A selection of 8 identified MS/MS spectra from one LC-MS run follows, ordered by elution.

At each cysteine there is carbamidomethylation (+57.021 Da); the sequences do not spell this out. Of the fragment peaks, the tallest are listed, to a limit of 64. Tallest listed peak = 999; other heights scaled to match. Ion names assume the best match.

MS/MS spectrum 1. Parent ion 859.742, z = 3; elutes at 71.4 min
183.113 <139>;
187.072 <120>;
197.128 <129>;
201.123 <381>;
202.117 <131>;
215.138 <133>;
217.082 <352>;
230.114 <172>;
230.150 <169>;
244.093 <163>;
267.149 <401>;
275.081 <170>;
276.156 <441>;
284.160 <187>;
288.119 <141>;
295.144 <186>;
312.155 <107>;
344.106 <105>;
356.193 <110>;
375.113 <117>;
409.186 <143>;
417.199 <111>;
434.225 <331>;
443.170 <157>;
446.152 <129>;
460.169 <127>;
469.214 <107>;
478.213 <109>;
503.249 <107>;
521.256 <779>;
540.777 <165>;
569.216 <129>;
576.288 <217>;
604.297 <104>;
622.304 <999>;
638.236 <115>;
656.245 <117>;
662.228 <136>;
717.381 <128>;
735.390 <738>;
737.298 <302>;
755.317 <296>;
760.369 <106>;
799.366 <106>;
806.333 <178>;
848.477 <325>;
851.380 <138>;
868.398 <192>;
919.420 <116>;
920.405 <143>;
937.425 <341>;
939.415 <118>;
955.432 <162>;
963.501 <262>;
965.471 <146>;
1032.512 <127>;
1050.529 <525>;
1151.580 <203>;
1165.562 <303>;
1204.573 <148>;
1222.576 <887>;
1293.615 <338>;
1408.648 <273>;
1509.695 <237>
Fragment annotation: 183.113 internal LS-H2O | 187.072 internal DA | 197.128 internal IT-H2O | 201.123 internal LS | 215.138 internal IT | 217.082 internal TD | 230.150 internal TK | 244.093 internal DAG | 267.149 a2 | 275.081 internal NC | 276.156 y2 | 288.119 internal TDA | 295.144 b2 | 375.113 internal GDSD | 409.186 b3 | 417.199 y4-NH3 | 434.225 y4 | 503.249 y5-H2O | 521.256 y5 | 569.216 b4 | 604.297 y6-H2O | 622.304 y6 | 638.236 b5-H2O | 656.245 b5 | 717.381 y7-H2O | 735.390 y7 | 737.298 b6-H2O | 755.317 b6 | 848.477 y8 | 851.380 b7-NH3 | 868.398 b7 | 937.425 b8-H2O | 955.432 b8 | 963.501 y9 | 1032.512 y10-H2O | 1050.529 y10 | 1165.562 y11 | 1204.573 y12-H2O | 1222.576 y12 | 1293.615 y13 | 1408.648 y14 | 1509.695 y15
Candidate peptides:
* FFNCSVLSITDAGDSDILTSGTKE [very strong, 99%]
Theoretical neutral mass: 2576.1952 Da | Explained intensity: 79% | Cleavages seen: 20 of 23 | Observed mass: 2576.204 Da | Order not fixed by the main ion series: G21-T22, K23-E24

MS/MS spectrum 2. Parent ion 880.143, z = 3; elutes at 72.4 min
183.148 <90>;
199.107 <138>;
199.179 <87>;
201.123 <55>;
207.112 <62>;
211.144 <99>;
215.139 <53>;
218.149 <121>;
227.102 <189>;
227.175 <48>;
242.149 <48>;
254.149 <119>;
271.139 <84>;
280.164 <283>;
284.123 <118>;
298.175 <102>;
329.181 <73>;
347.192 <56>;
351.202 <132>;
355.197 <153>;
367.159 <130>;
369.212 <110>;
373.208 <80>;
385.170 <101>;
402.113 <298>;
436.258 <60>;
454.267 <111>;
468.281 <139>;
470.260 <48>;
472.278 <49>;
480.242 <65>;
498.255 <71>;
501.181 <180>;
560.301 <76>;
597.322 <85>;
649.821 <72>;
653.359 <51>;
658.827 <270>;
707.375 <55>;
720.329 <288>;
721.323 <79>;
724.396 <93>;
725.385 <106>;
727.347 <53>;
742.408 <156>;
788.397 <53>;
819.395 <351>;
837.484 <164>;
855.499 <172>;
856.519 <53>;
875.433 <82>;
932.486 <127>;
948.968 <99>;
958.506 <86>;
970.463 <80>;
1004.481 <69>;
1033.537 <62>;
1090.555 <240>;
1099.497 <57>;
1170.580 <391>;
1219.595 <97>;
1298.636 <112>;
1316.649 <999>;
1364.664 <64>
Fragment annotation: 183.148 internal LP-CO | 199.107 internal PE-CO | 201.123 y2-NH3 | 211.144 internal LP | 215.139 internal LT | 218.149 y2 | 227.102 internal PE | 254.149 b3-H2O | 271.139 internal VGN | 280.164 internal PLS-H2O | 284.123 internal PEG | 298.175 internal PLS | 329.181 y3-H2O | 347.192 y3 | 355.197 b4-H2O | 369.212 internal PLSA | 373.208 b4 | 385.170 internal PEGT | 454.267 b5-H2O | 468.281 internal PLSAV | 472.278 b5 | 498.255 internal PEGTI | 560.301 y5 | 597.322 internal PEGTIV | 649.821 y12-H2O(2+) | 658.827 y12(2+) | 720.329 y6 | 724.396 b8-H2O | 725.385 b8-NH3 | 742.408 b8 | 819.395 y7 | 837.484 b9-H2O | 855.499 b9 | 932.486 y8 | 1033.537 y9 | 1090.555 y10 | 1219.595 y11 | 1298.636 y12-H2O | 1316.649 y12
Candidate peptides:
* ASLTVGNVLPLSAVPEGTIVCNVEAK [very strong, 99%]
Theoretical neutral mass: 2637.4048 Da | Explained intensity: 71% | Cleavages seen: 14 of 25 | Observed mass: 2637.407 Da | Order not fixed by the main ion series: A1-T4, G6-V8, P10-V14, N22-V23, A25-K26

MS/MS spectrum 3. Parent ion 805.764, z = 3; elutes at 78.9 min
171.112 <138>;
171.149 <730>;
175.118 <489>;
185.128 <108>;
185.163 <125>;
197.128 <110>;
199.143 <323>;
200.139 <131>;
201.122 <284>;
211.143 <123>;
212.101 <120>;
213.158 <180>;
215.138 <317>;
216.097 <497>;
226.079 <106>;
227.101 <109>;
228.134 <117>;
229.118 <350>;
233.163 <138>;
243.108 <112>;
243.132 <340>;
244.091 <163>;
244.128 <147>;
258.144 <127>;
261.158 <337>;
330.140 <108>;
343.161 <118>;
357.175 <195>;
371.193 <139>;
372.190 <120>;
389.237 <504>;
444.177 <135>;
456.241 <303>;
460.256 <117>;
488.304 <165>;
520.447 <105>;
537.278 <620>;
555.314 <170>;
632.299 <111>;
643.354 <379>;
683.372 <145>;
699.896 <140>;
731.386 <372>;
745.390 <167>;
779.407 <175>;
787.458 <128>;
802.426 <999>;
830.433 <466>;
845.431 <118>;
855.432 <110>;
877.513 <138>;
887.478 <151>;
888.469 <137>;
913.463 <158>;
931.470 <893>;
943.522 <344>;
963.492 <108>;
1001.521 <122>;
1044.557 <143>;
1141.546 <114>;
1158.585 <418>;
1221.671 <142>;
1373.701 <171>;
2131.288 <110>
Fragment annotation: 171.149 a2 | 185.128 internal LA | 185.163 internal LV-CO | 199.143 b2 | 200.139 internal NL-CO | 201.122 internal DL-CO | 213.158 internal LV | 215.138 internal LE-CO | 216.097 internal SQ | 226.079 internal NE-H2O | 228.134 internal NL | 229.118 internal DL | 233.163 internal FL-CO | 243.108 internal QN | 243.132 internal LE | 244.091 internal NE | 258.144 y2-H2O | 261.158 internal FL | 330.140 internal SQN | 343.161 internal NEV | 357.175 internal NLE | 371.193 b4 | 389.237 y3 | 456.241 internal NEVL | 460.256 internal LAQF | 488.304 y4 | 555.314 b6 | 683.372 b7 | 731.386 y6 | 802.426 y7 | 830.433 b8 | 913.463 y8-H2O | 931.470 y8 | 943.522 b9 | 1044.557 y9 | 1158.585 y10 | 1373.701 y12
Candidate peptides:
* VVGDLAQFLVSQNLEANEVLEK [very strong, 99%]
Theoretical neutral mass: 2414.2693 Da | Explained intensity: 70% | Cleavages seen: 14 of 21 | Observed mass: 2414.270 Da | Order not fixed by the main ion series: G3-D4, L5-A6, S11-Q12, N17-E18, L20-K22

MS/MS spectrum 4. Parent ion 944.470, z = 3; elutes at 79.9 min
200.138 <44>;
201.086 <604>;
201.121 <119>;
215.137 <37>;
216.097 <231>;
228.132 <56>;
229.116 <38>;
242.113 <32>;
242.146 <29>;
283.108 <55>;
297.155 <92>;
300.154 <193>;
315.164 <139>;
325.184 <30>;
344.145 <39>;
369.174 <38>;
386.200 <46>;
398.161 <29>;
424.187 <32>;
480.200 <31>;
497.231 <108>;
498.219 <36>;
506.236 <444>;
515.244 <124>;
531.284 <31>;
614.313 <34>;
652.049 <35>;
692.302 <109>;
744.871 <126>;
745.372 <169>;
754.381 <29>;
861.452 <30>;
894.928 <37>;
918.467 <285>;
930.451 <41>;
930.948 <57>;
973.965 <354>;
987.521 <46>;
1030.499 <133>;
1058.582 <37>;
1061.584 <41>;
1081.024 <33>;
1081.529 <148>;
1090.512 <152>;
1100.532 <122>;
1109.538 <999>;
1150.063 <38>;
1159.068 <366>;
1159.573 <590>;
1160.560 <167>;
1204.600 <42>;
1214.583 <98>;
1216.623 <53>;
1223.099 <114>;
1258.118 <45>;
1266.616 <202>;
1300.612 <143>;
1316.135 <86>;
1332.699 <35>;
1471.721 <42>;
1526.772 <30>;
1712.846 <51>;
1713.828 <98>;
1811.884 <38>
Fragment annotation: 200.138 internal QV-CO | 201.086 b2 | 201.121 internal IS | 215.137 internal TI | 216.097 internal SQ | 228.132 internal QV | 229.116 internal EV | 297.155 internal VSQ-H2O | 300.154 b3 | 315.164 internal VSQ | 369.174 b4-H2O | 386.200 internal QVGT | 497.231 b5-H2O | 498.219 b5-NH3 | 506.236 y4 | 515.244 b5 | 614.313 b6 | 692.302 y6 | 744.871 y13(2+) | 745.372 y13(2+) isotope | 754.381 b8-H2O | 894.928 y16(2+) | 918.467 y8 | 930.451 y17(2+) | 930.948 y17(2+) isotope | 973.965 y18(2+) | 1030.499 y19(2+) | 1081.024 y20(2+) | 1090.512 y10 | 1100.532 y21-H2O(2+) | 1109.538 y21(2+) | 1150.063 y22-H2O(2+) | 1159.068 y22(2+) | 1159.573 y22(2+) isotope | 1214.583 y23-NH3(2+) | 1223.099 y23(2+) | 1258.118 y24-NH3(2+) | 1266.616 y24(2+) | 1316.135 y25(2+) | 1471.721 y13-NH3
Candidate peptides:
* AEVSQVGTISANADREIGDLIADAMER [very strong, 99%]
Theoretical neutral mass: 2830.3767 Da | Explained intensity: 84% | Cleavages seen: 15 of 26 | Observed mass: 2830.388 Da | Order not fixed by the main ion series: A1-E2, N12-D14, R15-I17, G18-D19, A22-D23, A24-R27

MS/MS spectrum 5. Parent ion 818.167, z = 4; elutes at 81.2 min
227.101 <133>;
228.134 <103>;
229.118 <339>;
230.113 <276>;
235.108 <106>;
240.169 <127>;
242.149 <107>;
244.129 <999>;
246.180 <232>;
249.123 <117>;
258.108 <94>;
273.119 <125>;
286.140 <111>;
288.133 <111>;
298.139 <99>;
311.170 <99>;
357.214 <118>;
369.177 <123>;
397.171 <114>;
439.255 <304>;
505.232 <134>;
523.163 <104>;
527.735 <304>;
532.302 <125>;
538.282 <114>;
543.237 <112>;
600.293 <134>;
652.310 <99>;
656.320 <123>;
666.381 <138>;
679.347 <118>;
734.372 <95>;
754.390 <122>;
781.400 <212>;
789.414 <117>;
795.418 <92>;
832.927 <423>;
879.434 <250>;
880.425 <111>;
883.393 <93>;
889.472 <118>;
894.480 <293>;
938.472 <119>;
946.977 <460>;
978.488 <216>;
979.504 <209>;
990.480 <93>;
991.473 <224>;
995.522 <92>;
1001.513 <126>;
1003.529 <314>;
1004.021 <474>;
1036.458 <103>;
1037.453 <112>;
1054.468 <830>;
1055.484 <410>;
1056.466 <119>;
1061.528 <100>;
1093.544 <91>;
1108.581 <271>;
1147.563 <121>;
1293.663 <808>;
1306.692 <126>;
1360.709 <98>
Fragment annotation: 229.118 internal LD | 244.129 internal DK | 246.180 y2 | 249.123 b2 | 273.119 internal SAN | 288.133 b3-H2O | 357.214 y3-H2O | 439.255 internal PLLD | 538.282 y4 | 666.381 y5 | 679.347 b6 | 781.400 y6 | 789.414 y14(2+) | 832.927 y15(2+) | 883.393 b8 | 889.472 y16(2+) | 894.480 y7 | 938.472 y17-NH3(2+) | 946.977 y17(2+) | 1003.529 y18(2+) | 1036.458 b10-H2O | 1037.453 b10-NH3 | 1054.468 b10 | 1108.581 y9 | 1293.663 y11
Candidate peptides:
* FTGLLM[Oxidation]GM[Oxidation]GNPLLDISANVGQDVLDKYEVK [very strong, 99%]
Theoretical neutral mass: 3268.6360 Da | Explained intensity: 55% | Cleavages seen: 16 of 29 | Observed mass: 3268.639 Da | Order not fixed by the main ion series: F1-T2, G3-M6, G7-M8, G9-N10, P11-L12, A17-V19, G20-Q21, D22-V23, Y27-E28, V29-K30

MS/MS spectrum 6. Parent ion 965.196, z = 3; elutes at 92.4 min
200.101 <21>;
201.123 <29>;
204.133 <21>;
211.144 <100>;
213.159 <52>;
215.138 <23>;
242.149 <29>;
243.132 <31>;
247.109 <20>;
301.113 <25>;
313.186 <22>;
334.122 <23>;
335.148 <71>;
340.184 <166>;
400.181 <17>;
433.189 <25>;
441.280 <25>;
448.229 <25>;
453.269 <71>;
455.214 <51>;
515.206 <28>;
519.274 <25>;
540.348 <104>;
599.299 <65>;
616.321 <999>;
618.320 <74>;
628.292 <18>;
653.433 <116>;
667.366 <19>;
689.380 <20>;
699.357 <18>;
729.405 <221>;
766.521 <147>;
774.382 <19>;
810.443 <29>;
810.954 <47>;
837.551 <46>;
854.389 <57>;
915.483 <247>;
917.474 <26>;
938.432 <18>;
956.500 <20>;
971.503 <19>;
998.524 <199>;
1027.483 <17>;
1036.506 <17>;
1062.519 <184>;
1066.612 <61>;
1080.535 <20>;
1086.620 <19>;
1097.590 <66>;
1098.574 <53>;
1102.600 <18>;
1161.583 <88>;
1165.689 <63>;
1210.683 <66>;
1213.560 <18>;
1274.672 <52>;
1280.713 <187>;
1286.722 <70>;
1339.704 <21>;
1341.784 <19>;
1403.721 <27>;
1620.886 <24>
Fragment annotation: 200.101 internal AQ | 211.144 internal PL | 213.159 internal LV | 215.138 internal LE-CO | 242.149 internal QL | 243.132 internal LE | 247.109 internal VM[Oxidation] | 301.113 internal AND | 313.186 internal AQL | 334.122 internal M[Oxidation]W | 335.148 y2 | 340.184 internal PLE | 400.181 internal ANDV | 433.189 internal VM[Oxidation]W | 441.280 b4 | 448.229 y3 | 453.269 internal PLEL | 455.214 internal DPLE | 519.274 y4 | 540.348 b5 | 599.299 y5-NH3 | 616.321 y5 | 653.433 b6 | 689.380 b13(2+) | 729.405 y6 | 766.521 b7 | 810.443 b15(2+) | 837.551 b8 | 915.483 y7 | 998.524 y8-CH4SO | 1062.519 y8 | 1066.612 b10 | 1097.590 y9-CH4SO | 1161.583 y9 | 1165.689 b11 | 1274.672 y10 | 1280.713 b12 | 1403.721 y11
Candidate peptides:
* KAQLVLIANDVDPLELVM[Oxidation]WLPALCR [very strong, 99%]
Theoretical neutral mass: 2892.5605 Da | Explained intensity: 83% | Cleavages seen: 19 of 24 | Observed mass: 2892.566 Da | Order not fixed by the main ion series: K1-L4, N9-D10, C24-R25

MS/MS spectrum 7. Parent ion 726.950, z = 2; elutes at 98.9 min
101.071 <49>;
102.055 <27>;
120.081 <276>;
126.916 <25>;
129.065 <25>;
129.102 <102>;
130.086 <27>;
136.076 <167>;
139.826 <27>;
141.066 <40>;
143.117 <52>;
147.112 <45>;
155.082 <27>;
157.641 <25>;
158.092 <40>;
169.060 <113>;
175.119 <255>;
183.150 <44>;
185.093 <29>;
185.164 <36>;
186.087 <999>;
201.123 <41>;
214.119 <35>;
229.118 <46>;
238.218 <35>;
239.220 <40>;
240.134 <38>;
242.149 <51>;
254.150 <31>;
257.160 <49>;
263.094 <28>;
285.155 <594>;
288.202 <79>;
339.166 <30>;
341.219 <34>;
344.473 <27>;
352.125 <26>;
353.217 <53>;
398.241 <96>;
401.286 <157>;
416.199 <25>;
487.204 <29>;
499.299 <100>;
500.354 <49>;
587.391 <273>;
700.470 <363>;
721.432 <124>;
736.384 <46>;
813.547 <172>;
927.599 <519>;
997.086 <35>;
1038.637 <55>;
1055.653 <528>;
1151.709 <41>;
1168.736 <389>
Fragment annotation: 101.071 imm. Q | 158.092 a2 | 169.060 b2-NH3 | 175.119 y1 | 186.087 b2 | 201.123 internal LS | 214.119 internal NV | 242.149 internal LQ | 257.160 a3 | 285.155 b3 | 288.202 y2 | 341.219 internal VLQ | 398.241 b4 | 401.286 y3 | 500.354 y4 | 587.391 y5 | 700.470 y6 | 813.547 y7 | 927.599 y8 | 1038.637 y9-NH3 | 1055.653 y9 | 1151.709 y10-NH3 | 1168.736 y10
Candidate peptides:
* ANVLQNLLSVILR [very strong, 99%]
Theoretical neutral mass: 1451.8824 Da | Explained intensity: 75% | Cleavages seen: 11 of 12 | Observed mass: 1451.885 Da | Order not fixed by the main ion series: A1-N2

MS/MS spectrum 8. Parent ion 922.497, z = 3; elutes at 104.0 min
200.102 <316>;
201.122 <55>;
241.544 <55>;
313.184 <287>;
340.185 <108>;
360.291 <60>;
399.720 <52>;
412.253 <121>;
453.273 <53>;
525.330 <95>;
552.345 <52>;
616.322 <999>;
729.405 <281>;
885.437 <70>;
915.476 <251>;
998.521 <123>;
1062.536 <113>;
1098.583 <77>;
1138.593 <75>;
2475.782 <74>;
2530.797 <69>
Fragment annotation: 200.102 b2 | 313.184 b3 | 340.185 internal PLE | 412.253 b4 | 525.330 b5 | 616.322 y5 | 729.405 y6 | 915.476 y7 | 998.521 y8-CH4SO
Candidate peptides:
* AQLVLIANDVDPLELVM[Oxidation]WLPALCR [strong, 90%]
Theoretical neutral mass: 2764.4656 Da | Explained intensity: 76% | Cleavages seen: 7 of 23 | Observed mass: 2764.469 Da | Order not fixed by the main ion series: A1-Q2, I6-M17, P20-R24

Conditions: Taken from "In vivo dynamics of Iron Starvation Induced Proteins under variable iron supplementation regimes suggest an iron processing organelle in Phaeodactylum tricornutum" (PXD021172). The sample comes from Phaeodactylum tricornutum. Proteins were digested with trypsin. Spectra from Q Exactive Plus.